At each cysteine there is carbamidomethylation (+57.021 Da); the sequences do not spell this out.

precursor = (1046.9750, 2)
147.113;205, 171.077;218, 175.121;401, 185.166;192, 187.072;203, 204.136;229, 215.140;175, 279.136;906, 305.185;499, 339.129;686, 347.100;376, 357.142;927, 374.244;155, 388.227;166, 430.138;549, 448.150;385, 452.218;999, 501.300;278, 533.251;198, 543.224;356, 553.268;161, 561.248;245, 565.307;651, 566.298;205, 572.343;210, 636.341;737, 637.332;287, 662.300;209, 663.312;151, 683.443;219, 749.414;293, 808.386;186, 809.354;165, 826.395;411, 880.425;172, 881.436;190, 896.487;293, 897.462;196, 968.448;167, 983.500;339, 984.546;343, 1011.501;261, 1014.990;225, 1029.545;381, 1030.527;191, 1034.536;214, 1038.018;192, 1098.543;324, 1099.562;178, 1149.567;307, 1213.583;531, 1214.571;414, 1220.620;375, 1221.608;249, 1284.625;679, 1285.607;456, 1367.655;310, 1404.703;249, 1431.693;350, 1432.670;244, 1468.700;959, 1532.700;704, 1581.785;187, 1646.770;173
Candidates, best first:
  ADCTITM[Oxidation]ADSDFLALM[Oxidation]TGK	confident
Mods: oxidation on M7 and oxidation on M16 | Monoisotopic mass: 2091.9163 Da | Mass error: +9.2 ppm | Intensity explained: 47% | Backbone bonds with an ion: 16 of 18 | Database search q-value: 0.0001 | Protein match: Sterol carrier protein 2 (SCP2, P22307) | Location: 493-511 | Taxon: Homo sapiens | Order taken from the database: A1-D2, T6-M7
Peaks accounted for:
y1 147.113
y2 204.136
y3 305.185
y4 452.218
y5 565.307
y6 636.341
y7 749.414
y8 896.487
y9 1011.501
y10 1098.543
y11 1213.583
y12 1284.625
y14 1532.700
b2 187.072
b3 347.100
b4 448.150
y6-CH4SO 572.343
y12-CH4SO 1220.620
y13-CH4SO 1367.655
y14-CH4SO 1468.700
y15-CH4SO 1581.785
b4-H2O 430.138
b5-H2O 543.224

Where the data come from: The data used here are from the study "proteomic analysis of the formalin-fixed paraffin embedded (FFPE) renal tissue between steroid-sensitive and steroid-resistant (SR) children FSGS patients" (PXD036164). In terms of species, the sample is from Homo sapiens. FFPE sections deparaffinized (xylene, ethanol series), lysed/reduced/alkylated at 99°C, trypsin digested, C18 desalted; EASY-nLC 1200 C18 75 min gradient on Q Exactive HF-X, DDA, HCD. The sample: material: kidney biopsy, formalin-fixed paraffin-embedded; clinical group: focal segmental glomerulosclerosis (children). The protease used was trypsin. Fragmentation technique: HCD.